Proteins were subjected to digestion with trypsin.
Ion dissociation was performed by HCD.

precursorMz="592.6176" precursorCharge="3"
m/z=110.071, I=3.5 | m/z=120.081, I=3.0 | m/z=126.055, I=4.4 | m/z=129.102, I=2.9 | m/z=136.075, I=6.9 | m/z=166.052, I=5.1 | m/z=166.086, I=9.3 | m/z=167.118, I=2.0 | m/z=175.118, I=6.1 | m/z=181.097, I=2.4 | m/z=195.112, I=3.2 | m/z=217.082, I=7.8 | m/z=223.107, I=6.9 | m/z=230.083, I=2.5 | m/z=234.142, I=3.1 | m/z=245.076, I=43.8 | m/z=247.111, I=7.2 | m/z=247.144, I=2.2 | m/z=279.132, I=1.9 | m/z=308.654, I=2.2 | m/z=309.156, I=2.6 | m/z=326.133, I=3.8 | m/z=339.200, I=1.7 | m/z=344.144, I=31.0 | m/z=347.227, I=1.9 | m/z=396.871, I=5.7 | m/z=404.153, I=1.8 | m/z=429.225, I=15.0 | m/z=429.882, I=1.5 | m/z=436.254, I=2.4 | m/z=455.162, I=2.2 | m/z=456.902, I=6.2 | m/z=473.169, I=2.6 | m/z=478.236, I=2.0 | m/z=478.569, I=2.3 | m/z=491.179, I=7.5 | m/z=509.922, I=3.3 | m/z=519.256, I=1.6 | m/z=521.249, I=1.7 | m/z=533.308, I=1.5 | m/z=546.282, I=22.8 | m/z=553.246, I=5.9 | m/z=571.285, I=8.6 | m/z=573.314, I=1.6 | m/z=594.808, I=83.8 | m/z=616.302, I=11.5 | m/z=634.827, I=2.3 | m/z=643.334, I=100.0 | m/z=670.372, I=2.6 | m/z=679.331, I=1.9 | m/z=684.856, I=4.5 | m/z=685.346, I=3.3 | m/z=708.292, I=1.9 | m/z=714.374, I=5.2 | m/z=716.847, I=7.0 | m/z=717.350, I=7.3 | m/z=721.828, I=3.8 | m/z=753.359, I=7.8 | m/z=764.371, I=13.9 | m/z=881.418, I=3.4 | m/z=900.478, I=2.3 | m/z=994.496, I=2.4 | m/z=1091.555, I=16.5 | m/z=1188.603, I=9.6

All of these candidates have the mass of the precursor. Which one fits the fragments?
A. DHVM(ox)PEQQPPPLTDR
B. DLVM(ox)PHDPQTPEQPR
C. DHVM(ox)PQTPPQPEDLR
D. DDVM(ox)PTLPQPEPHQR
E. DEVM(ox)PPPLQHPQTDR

Chosen: E (DEVM(ox)PPPLQHPQTDR).

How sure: secure
Labelled peaks:
* 175.118 = y_1
* 519.256 = y_4
* 616.302 = y_5
* 308.654 = y_5 2+
* 753.359 = y_6
* 881.418 = y_7
* 994.496 = y_8
* 1091.555 = y_9
* 546.282 = y_9 2+
* 1188.603 = y_10
* 594.808 = y_10 2+
* 643.334 = y_11 2+
* 716.847 = y_12 2+
* 478.236 = y_12 3+
* 245.076 = b_2
* 344.144 = b_3
* 491.179 = b_4
* 634.827 = y_11-NH3 2+
* 684.856 = y_12-CH4SO 2+
* 326.133 = b_3-H2O
* 473.169 = b_4-H2O
* 217.082 = a_2
* 571.285 = parent-CH4SO 3+
* 167.118 = internal PP-CO
* 195.112 = internal PP
* 247.111 = internal VM(ox)
* 339.200 = internal PLQ
* 436.254 = internal PPLQ
* 533.308 = internal PPPLQ
* 573.314 = internal PPLQH
* 110.071 = H immonium
* 478.569 = y_12 3+ isotope
* 717.350 = y_12 2+ isotope